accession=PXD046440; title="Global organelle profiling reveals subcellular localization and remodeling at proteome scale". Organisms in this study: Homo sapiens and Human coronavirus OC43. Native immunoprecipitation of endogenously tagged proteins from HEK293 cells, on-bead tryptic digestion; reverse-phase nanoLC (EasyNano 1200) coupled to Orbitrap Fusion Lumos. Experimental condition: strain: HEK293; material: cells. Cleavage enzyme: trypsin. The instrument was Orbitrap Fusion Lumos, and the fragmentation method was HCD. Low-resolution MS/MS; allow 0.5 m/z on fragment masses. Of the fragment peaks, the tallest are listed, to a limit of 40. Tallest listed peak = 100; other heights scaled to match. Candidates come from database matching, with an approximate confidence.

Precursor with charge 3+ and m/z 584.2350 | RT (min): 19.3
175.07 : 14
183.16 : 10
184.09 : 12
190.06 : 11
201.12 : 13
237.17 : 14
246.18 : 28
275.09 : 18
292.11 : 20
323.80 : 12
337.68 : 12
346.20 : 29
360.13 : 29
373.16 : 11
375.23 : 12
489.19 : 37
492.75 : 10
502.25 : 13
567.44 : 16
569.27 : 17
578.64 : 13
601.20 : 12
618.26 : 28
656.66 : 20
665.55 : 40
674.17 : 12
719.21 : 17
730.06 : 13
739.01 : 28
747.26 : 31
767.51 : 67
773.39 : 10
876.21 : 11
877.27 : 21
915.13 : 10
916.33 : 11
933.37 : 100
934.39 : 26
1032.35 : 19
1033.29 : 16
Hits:
* [Carbamidomethyl]-C[Carbamidomethyl]GFC[Carbamidomethyl]HVGEEENEAR (confidence 90%)
Molecular formula: C69H103N23O27S2
Mass error: -0.2 ppm
Bond coverage: 12 of 13
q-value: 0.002
Residues whose order the peaks leave open: C4-H5
Marked peaks: y8 at 933.37, y13 2+ at 767.51, y11 2+ at 665.55, y4 at 489.19, y6 at 747.26, b5 2+ at 360.13, y2 at 246.18, y12 2+ at 739.01, y5 at 618.26, y8 isotope at 934.39, y9 at 1032.35, b2 at 275.09, b5 at 719.21, b9 2+ at 567.44, y9 isotope at 1033.29, y1 at 175.07, y5-NH3 at 601.20, y3 at 375.23, y8-NH3 at 916.33, y7 at 876.21, a1 at 190.06